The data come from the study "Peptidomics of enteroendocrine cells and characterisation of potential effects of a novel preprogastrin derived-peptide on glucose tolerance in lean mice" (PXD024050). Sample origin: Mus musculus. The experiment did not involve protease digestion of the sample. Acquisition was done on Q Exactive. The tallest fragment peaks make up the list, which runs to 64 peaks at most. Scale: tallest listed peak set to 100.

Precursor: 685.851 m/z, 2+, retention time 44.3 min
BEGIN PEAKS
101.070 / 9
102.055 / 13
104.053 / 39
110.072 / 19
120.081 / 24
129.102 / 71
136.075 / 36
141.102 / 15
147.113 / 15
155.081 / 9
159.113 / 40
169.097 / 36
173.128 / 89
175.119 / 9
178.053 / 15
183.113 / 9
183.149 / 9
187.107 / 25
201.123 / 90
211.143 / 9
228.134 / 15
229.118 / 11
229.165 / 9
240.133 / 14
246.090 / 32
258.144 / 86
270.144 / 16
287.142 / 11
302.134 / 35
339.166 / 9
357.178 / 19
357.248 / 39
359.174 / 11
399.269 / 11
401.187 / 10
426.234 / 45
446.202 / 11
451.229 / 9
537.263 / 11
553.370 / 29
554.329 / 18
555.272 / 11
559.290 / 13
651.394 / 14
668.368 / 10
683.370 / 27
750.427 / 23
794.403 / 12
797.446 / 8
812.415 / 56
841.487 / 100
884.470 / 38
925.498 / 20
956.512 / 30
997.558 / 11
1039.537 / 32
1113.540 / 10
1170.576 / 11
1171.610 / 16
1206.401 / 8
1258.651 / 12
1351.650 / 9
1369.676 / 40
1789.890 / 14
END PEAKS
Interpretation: SLMNLEEKPAPAA
Confidence in the match: firm, 99%
PTMs: none
Monoisotopic mass: 1369.6912 Da
Bond coverage: 8 of 12
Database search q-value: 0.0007
From protein: Apolipoprotein A-II (Apoa2, P09813)
Position in protein: 89-101
Organism: Mus musculus
Observed mass: 1369.687 Da
Order not fixed by the main ion series: S1-L2, P9-A10, P11-A13
Labelled peaks: y3 = 258.144 | y5 = 426.234 | y6 = 554.329 | y7 = 683.370 | y8 = 812.415 | y9 = 925.498 | y10 = 1039.537 | y11 = 1170.576 | b2 = 201.123 | b4 = 446.202 | b5 = 559.290 | y3-H2O = 240.133 | y8-H2O = 794.403 | b2-H2O = 183.113 | a2 = 173.128 | NLE-H2O internal = 339.166 | NLE internal = 357.178 | LMN internal = 359.174 | imm E = 102.055 | imm M = 104.053
Probable second peptide in the scan: ISSSISEDPVPIK (2+, m/z 686.37): y1 = 147.113 | y3 = 357.248 | y5 = 553.370 | y8 = 884.470 | y9 = 997.558 | y11 = 1171.610 | y12 = 1258.651